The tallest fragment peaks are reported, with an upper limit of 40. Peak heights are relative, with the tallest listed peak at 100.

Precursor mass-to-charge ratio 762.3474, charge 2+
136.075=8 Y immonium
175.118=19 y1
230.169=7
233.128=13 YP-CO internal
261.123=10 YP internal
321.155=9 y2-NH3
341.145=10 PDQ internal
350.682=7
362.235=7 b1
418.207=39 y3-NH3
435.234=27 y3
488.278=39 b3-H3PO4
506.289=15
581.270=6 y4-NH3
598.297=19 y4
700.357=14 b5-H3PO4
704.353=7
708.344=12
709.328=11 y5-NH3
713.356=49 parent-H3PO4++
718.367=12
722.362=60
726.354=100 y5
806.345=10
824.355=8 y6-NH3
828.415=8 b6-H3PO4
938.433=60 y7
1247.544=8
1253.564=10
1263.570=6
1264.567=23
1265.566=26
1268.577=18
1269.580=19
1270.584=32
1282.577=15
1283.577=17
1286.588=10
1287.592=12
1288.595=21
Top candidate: [+304.2071]-GGS[+79.9663]PDQYPYR
ID confidence: secure
Mods: a TMTpro tag on the N-terminus and phosphorylation on S3
Chemical formula: C58[13C]7H96N15[15N]2O23P
Monoisotopic mass: 1522.6778 Da
Mass error: +1.6 ppm
Share of listed intensity explained: 57%
Bonds covered: 6 of 9
From protein: Partitioning defective 3 homolog B (PARD3B, Q8TEW8)
Stretches of unproven order: G2-S3, P4-D5, P8-Y9

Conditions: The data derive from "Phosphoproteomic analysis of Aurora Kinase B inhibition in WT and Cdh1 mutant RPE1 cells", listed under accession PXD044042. Source organism: Homo sapiens. Sample conditions: strain: RPE1; material: cells; tmt mix: wild type and Cdh1 mutant, barasertib and untreated. The enzyme used for digestion was trypsin. Acquisition: HCD on Orbitrap Eclipse.